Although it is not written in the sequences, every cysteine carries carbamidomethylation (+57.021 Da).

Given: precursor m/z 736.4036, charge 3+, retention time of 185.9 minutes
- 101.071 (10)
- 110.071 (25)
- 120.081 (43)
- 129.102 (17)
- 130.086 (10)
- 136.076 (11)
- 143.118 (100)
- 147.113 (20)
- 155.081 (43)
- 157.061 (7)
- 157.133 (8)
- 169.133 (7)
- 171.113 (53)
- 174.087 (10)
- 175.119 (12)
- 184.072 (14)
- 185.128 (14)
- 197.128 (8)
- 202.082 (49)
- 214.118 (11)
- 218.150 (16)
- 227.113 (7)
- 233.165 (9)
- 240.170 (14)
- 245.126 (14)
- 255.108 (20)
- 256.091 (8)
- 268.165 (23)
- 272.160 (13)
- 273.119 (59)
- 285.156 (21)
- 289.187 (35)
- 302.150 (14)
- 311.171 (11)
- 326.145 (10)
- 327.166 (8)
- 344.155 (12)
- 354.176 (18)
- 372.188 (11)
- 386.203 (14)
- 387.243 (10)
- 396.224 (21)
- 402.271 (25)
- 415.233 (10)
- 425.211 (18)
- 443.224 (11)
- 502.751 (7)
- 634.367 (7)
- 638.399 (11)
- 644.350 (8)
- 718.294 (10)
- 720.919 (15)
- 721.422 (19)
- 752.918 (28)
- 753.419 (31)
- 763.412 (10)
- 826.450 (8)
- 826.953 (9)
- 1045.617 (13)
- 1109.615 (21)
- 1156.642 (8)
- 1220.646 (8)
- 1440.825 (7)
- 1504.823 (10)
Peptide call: AVNSAIFPGIQGGPLM[+15.9949]HVIAAK
Estimated probability: 99%
PTMs: oxidation on M16
Calculated mass: 2206.1932 Da
Bond coverage: 12 of 21
Organism: Bordetella bronchiseptica
Residues the ladder does not order: A1-V2, P8-Q11, G12-M16, H17-V18
Explained peaks:
- 101.071: imm Q
- 110.071: imm H
- 120.081: imm F
- 129.102: y1-H2O+
- 130.086: y1-NH3+
- 143.118: a2+
- 147.113: y1+
- 155.081: internal-PG
- 157.133: internal-AI-CO
- 171.113: b2+
- 174.087: internal-NS-CO
- 184.072: internal-NS-H2O
- 185.128: internal-AI
- 202.082: internal-NS
- 214.118: internal-VN
- 218.150: y2+
- 245.126: internal-FP
- 255.108: internal-NSA-H2O
- 268.165: internal-PGI
- 272.160: y3-NH3+
- 273.119: internal-NSA
- 285.156: b3+
- 289.187: y3+
- 302.150: internal-FPG
- 354.176: b4-H2O+
- 372.188: b4+
- 386.203: internal-NSAI
- 396.224: internal-PGIQ
- 402.271: y4+
- 415.233: a5+
- 425.211: b5-H2O+
- 443.224: b5+
- 638.399: y6+
- 720.919: y15-CH4SO++
- 721.422: y15-CH4SO++ M+1
- 752.918: y15++
- 753.419: y15++ M+1
- 826.450: y16++
- 826.953: y16++ M+1
- 1045.617: y11-CH4SO+
- 1109.615: y11+
- 1220.646: y12-NH3+
- 1440.825: y15-CH4SO+
- 1504.823: y15+

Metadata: Source species: Bordetella bronchiseptica. Sample conditions: material: cells; medium: Stainer-Scholte medium. Protease: trypsin. The experiment used Q Exactive as its mass spectrometer.